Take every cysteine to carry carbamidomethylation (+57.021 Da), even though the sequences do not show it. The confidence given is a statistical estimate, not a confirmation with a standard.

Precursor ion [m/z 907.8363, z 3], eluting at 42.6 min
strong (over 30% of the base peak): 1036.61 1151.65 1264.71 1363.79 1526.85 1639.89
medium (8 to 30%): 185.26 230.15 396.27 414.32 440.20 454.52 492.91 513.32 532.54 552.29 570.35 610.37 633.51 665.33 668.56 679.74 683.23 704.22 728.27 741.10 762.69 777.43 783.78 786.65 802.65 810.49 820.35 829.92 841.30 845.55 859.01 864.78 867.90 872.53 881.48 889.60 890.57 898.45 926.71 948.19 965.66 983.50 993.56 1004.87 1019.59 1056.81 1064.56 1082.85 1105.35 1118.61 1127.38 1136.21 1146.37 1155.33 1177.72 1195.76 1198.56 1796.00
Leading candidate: LATQVGSGLVGVLYVLDEPSIGLHQR
Confidence: 0.99
Modifications: none
Calculated monoisotopic mass: 2720.4861 Da
Matched intensity: 66%
Bonds covered: 18 of 25
Precursor neutral mass: 2720.487 Da
Residues whose order the peaks leave open: L1-A2, T3-Q4, S7-G8, S20-I21, G22-L23, H24-R26
Peak annotations:
* 1264.71 = y11
* 1151.65 = y10
* 1526.85 = y13
* 1363.79 = y12
* 1639.89 = y14
* 1036.61 = y9
* 1796.00 = y16
* 898.45 = y16^2
* 1105.35 = y21^2
* 889.60 = y8-H2O or y16-H2O^2
* 610.37 = y5
* 948.19 = y17^2
* 810.49 = y7
* 926.71 = b10
* 983.50 = b11
* 552.29 = b6-H2O
* 414.32 = b4
* 965.66 = b11-H2O
* 1195.76 = b13
* 513.32 = b5
* 1064.56 = b12-H2O
* 454.52 = y8^2
* 1177.72 = b13-H2O
* 440.20 = y3
* 185.26 = b2
* 1056.81 = b21^2
* 1004.87 = y18^2
* 1019.59 = y9-NH3
* 820.35 = y14^2
* 570.35 = b6
* 396.27 = b4-H2O

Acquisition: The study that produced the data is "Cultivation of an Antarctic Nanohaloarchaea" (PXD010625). Sample details: run type: fraction series; organism: Candidatus Nanohaloarchaeum antarcticus with Halorubrum lacusprofundi (enrichment co-culture); material: cells (whole cell protein extract); extract: SDS-PAGE gel slice, in-gel trypsin digest; fraction: gel slice 95-175 kDa. Cleavage enzyme: trypsin. Mass spectrometer: Orbitrap Fusion Lumos. Fragment m/z values are accurate only to about 0.5.